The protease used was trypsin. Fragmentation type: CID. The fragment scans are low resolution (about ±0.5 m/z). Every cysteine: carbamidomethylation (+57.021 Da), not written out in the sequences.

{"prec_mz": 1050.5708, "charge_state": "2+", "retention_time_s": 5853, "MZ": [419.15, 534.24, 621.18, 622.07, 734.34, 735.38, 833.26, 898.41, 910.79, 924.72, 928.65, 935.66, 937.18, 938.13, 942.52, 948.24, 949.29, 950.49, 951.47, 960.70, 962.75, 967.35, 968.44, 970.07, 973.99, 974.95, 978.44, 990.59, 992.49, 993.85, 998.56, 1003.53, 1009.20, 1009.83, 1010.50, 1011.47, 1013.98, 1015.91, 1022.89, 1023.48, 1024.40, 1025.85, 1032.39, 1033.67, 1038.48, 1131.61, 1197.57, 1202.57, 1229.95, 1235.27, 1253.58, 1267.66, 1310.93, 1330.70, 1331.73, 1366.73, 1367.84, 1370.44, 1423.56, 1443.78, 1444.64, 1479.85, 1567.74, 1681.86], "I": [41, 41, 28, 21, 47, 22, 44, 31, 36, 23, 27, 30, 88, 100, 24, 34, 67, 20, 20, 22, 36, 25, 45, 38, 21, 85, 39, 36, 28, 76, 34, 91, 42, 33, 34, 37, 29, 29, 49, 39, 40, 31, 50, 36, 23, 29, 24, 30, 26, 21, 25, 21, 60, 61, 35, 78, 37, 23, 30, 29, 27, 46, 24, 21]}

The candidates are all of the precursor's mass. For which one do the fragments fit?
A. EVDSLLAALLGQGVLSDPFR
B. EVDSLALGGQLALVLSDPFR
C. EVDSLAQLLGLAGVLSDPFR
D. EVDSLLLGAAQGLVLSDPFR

Best fit: D
The number of matched b and y ions is 11 for A, 10 for B, 10 for C and 15 for D.

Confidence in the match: confident
Interpreted peaks: 419.15 is y3; 534.24 is y4; 621.18 is y5; 734.34 is y6; 735.38 is y6+i; 898.41 is b9; 1003.53 is y9; 1131.61 is y10; 1202.57 is y11; 1267.66 is b13; 1330.70 is y13; 1331.73 is y13+i; 1366.73 is b14; 1367.84 is b14+i; 1443.78 is y14; 1444.64 is y14+i; 1479.85 is b15; 1681.86 is b17